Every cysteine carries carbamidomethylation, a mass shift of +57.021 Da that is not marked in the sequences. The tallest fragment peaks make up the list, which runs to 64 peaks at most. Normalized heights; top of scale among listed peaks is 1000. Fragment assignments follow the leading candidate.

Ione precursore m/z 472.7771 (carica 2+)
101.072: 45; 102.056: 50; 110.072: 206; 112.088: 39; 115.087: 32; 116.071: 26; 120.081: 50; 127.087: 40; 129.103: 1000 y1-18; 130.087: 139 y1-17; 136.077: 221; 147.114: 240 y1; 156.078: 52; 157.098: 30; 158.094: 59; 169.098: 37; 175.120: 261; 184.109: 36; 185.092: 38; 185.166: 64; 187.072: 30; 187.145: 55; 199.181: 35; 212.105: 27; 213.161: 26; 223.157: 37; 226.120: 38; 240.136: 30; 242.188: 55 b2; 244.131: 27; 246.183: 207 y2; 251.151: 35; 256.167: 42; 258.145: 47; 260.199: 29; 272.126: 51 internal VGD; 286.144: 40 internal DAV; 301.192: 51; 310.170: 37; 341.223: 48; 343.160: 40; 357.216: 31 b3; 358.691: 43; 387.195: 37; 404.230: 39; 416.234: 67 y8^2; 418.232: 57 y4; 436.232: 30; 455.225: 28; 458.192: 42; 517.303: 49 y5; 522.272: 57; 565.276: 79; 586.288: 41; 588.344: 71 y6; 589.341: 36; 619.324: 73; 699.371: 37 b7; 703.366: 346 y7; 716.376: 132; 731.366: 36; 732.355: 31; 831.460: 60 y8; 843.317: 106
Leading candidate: LKDAVGDVK
Est. probability: 99%
Formula: C41H73N11O14
Calculated mass: 943.5338 Da
Mass error: +6.1 ppm
Intensity explained: 47%
Bond coverage: 7 of 8
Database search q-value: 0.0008
Order not shown by the fragments: G6-D7

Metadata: The sample material stems from Bombyx mori. Sample details: material: whole animal; time: egg, freshly laid (white); stage: egg. The digest was prepared with trypsin. Tandem mass spectra were obtained on Orbitrap Exploris 480 by means of HCD fragmentation.